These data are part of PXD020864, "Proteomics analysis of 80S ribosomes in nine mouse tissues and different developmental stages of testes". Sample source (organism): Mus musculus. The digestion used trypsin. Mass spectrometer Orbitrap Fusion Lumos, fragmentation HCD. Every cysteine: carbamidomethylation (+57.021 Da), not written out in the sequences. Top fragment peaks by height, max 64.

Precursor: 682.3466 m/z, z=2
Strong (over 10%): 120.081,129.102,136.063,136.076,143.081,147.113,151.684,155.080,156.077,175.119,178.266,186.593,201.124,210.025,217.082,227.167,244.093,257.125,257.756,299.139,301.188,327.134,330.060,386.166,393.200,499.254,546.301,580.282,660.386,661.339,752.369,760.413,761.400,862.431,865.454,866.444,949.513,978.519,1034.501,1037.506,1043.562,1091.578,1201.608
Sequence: [Carbamyl]-VNELIATGQYGR, very likely, 90%
Elemental formula: C58H94N18O20 | Theoretical neutral mass: 1362.6892 Da | Error: -7.7 ppm | Explained intensity: 34% | Cleavages seen: 7 of 11 | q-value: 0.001 | Source protein: Large ribosomal subunit protein bL21m (Mrpl21, Q9D1N9) | Protein positions: 87-98 | Protein's organism: Mus musculus | Neutral mass: 1362.679 Da | Residues the ladder does not order: A6-T7, G8-G11
Peaks accounted for: 136.08 imm. Y | 752.37 y(7) | 386.17 b(3) | 865.45 y(8) | 499.25 b(4) | 580.28 y(5) | 257.13 b(2) | 175.12 y(1) | 143.08 b(1)